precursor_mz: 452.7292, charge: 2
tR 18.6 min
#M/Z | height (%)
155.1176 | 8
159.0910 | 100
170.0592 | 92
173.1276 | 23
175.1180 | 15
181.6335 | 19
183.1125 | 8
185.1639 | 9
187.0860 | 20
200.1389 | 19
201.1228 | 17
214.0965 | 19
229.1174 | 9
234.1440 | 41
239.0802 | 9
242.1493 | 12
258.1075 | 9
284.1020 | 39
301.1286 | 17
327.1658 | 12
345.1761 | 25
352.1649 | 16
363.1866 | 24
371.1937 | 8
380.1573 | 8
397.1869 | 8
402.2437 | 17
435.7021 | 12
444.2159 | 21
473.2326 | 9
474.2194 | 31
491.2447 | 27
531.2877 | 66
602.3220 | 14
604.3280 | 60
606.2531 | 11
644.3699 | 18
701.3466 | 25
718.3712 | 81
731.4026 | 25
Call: WNLQESK - 99%
PTMs: none; Formula: C40H61N11O13; Monoisotopic mass: 903.4450 Da; Precursor error: -1.3 ppm; Bonds covered: 5 of 6; Protein match: Spindle pole body component 110 (SPC110, P32380); Location: 720-726; Protein's organism: Saccharomyces cerevisiae; Observed mass: 903.444 Da
Annotation: y2 (234.1440) | y3 (363.1866) | y4 (491.2447) | y5 (604.3280) | y6 (718.3712) | b2 (301.1286) | y3-H2O (345.1761) | y4-H2O (473.2326) | y4-NH3 (474.2194) | y6-NH3 (701.3466) | b2-NH3 (284.1020) | b3-NH3 (397.1869) | p-NH3++ (444.2159) | LQ internal (242.1493) | QE internal (258.1075) | LQE internal (371.1937) | imm(W) (159.0910)
Probably co-isolated: GDSLENLR, 2+, precursor 452.23. Ions: y1 (175.1180) | y3 (402.2437) | y4 (531.2877) | y5 (644.3699) | y6 (731.4026)

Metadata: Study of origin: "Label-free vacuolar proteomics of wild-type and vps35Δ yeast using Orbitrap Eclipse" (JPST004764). The sample was prepared from Saccharomyces cerevisiae. Conditions of this sample: strain: BY4741; material: isolated vacuoles; genotype: vps35 deletion; time: stationary phase. Proteins were digested with trypsin. Run on Orbitrap Eclipse, fragmented with HCD.